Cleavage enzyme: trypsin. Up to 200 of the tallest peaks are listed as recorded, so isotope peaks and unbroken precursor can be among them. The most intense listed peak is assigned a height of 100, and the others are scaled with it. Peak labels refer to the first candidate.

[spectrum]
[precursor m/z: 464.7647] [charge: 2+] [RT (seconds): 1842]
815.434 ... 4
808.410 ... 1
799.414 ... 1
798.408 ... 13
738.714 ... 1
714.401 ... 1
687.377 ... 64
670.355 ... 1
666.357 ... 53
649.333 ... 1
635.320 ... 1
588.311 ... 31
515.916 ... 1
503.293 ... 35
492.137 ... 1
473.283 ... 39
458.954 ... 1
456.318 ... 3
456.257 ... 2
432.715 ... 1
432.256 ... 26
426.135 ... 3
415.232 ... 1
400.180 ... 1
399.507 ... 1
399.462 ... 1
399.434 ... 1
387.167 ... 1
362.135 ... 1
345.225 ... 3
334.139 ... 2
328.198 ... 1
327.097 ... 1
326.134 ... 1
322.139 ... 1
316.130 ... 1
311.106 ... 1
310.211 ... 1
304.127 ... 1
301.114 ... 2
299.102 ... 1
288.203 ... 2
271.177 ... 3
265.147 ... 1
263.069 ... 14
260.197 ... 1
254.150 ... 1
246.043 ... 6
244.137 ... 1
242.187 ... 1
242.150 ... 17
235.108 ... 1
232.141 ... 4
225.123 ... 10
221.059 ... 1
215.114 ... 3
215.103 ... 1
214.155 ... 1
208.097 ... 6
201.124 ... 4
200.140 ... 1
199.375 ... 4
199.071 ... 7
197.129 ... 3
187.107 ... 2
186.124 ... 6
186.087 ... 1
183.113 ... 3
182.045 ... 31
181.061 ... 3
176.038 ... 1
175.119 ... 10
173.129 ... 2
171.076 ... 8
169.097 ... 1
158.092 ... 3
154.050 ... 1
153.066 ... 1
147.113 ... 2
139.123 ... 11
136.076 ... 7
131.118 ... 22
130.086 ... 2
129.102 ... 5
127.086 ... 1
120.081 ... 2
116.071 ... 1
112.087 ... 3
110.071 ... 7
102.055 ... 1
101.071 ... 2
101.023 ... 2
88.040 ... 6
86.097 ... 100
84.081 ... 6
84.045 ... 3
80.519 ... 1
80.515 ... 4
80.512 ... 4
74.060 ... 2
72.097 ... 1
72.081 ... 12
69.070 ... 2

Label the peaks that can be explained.
175.119 y1+ +R | 288.203 y2+ +I | 473.283 y4+ +GQ | 588.311 y5+ +D | 687.377 y6+ +V | 815.434 y7+ +Q | 242.150 b2+ +LQ | 158.092 y1-NH3+ | 271.177 y2-NH3+ | 670.355 y6-NH3+ | 798.408 y7-NH3+ | 225.123 b2-NH3+ | 214.155 a2+ | 186.087 int. GQ | 187.107 int. VD-CO | 215.103 int. VD | 301.114 int. DGQ | 400.180 int. QVDG | 72.081 immonium V | 84.045 immonium Q-NH3 | 86.097 immonium L/I | 88.040 immonium D | 101.071 immonium Q | 112.087 immonium R-NH3 | 799.414 y7-NH3+ isotope

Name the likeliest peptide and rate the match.
LQVDGQIR, probability 99%
Likely also present: DM[Oxidation]YASLGR/2 at m/z 464.71, with 232.141 y2+ | 263.069 b2+ | 345.225 y3+ | 426.135 b3+ | 432.256 y4+ | 503.293 y5+ | 666.357 y6+